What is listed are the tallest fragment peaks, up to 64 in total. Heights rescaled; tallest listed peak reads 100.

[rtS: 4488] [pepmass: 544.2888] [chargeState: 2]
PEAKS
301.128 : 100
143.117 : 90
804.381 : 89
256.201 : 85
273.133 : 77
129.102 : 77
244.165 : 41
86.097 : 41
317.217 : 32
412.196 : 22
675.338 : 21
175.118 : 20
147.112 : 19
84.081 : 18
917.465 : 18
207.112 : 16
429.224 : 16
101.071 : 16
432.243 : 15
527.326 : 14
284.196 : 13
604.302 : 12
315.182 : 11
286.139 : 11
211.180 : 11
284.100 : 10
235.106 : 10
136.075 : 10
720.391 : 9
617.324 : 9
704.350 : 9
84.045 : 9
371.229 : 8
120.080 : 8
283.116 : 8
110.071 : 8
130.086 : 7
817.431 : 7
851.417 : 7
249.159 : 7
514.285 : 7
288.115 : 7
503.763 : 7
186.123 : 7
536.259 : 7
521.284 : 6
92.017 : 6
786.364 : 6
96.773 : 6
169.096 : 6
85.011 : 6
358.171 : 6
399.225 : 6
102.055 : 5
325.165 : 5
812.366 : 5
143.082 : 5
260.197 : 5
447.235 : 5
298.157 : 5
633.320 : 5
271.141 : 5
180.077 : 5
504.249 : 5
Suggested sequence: [+57.0215]-LIEATEQAR 0.70
Explained peaks:
a1	143.117
y7	804.381
a2	256.201
immonium L/I	86.097
y6	675.338
y1	175.118
y8	917.465
immonium Q	101.071
b2	284.196
y5	604.302
immonium E-H2O	84.045
y7-H2O	786.364
immonium E	102.055

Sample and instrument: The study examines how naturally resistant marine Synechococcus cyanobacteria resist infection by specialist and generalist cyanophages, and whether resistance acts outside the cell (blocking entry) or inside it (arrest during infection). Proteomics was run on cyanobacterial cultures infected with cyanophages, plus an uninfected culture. Enzymatic digestion was performed using trypsin. How were the spectra acquired? On Q Exactive, using HCD.